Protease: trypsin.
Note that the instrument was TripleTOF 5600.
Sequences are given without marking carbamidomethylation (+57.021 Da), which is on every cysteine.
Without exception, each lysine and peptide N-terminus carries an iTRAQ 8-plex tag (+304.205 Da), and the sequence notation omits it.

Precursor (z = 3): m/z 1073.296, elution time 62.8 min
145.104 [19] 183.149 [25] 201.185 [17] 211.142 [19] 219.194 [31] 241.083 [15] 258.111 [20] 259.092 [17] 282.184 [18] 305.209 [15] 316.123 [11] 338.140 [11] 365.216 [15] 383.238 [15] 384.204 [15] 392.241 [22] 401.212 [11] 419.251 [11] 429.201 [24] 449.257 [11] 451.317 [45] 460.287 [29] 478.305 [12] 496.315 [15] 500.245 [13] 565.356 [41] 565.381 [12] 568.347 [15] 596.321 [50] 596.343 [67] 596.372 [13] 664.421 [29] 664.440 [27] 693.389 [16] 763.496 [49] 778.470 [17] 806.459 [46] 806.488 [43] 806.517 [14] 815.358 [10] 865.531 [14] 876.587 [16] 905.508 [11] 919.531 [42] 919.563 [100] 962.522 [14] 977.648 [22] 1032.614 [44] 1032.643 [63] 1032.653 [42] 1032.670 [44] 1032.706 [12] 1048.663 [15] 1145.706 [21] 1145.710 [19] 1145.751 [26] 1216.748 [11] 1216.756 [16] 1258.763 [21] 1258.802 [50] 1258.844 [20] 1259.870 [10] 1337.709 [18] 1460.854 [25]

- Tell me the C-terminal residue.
  It is lysine (K).

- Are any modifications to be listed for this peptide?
  No modifications to list.

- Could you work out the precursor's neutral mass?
  3216.866 Da, the result of (m/z minus 1.00728) times 3.

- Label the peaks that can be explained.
  919.563 is b6, 596.343 is b3, 1032.643 is b7, 1258.802 is y9, 763.496 is y4, 806.459 is b5, 451.317 is y1, 565.356 is y2, 664.421 is y3, 1460.854 is b11, 183.149 is internal-PI-CO, 392.241 is b1, 977.648 is y6, 211.142 is internal-PI, 1145.710 is b8, 778.470 is a5, 876.587 is y5, 693.389 is b4, 1216.756 is b9, 568.347 is a3, 1048.663 is y7, 496.315 is internal-PLATL

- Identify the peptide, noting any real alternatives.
  1) SGFPILIIAEDIEQEPLATLVVNK - 99%

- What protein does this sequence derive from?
  RuBisCO large subunit-binding protein subunit beta (Ahy_A07g036958, A0A445CHG7), residues 299 to 322; number of other genes with the same peptide: 3.

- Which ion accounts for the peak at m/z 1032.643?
  The peak at m/z 1032.643 belongs to b7, i.e. the first 7 residues (SGFPILI), charge 1+.